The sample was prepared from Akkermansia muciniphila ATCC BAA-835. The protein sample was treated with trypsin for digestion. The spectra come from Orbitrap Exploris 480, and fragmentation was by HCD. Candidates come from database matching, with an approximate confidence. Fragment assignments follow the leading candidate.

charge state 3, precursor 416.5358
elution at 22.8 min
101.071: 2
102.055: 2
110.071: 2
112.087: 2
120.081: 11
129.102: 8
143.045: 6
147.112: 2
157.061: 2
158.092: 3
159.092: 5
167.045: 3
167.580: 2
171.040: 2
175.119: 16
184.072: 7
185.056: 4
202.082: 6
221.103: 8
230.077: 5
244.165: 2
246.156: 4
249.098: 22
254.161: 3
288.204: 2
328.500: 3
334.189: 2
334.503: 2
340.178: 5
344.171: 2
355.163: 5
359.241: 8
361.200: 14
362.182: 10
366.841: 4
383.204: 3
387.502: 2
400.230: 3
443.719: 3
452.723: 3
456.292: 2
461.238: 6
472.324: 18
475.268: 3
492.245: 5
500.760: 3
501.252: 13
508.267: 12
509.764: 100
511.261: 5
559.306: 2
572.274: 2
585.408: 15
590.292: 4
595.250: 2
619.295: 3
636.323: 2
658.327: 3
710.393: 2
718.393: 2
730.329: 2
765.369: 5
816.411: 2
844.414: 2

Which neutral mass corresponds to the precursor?
It is 1246.586 Da, since (m/z − 1.00728) × 3 gives that value.

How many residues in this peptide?
It contains 9 residues.

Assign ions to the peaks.
  175.119 y1
  361.200 y2
  508.267 y3
  636.323 y4
  765.369 y5
  461.238 y6^2
  509.764 y7^2
  340.178 y7^3
  230.077 b2
  158.092 y1-NH3
  344.171 y2-NH3
  619.295 y4-NH3
  452.723 y6-NH3^2
  500.760 y7-H2O^2
  501.252 y7-NH3^2
  595.250 b5-NH3
  202.082 a2
  254.161 int. PR
  383.204 int. PRE
  511.261 int. PREQ
  658.327 int. PREQF
  844.414 int. PREQFW
  101.071 imm(Q)
  102.055 imm(E)
  112.087 imm(R-NH3)
  120.081 imm(F)
  159.092 imm(W)

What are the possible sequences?
NDPREQFWR
Confidence in the match: 0.99
Could also be: none in contention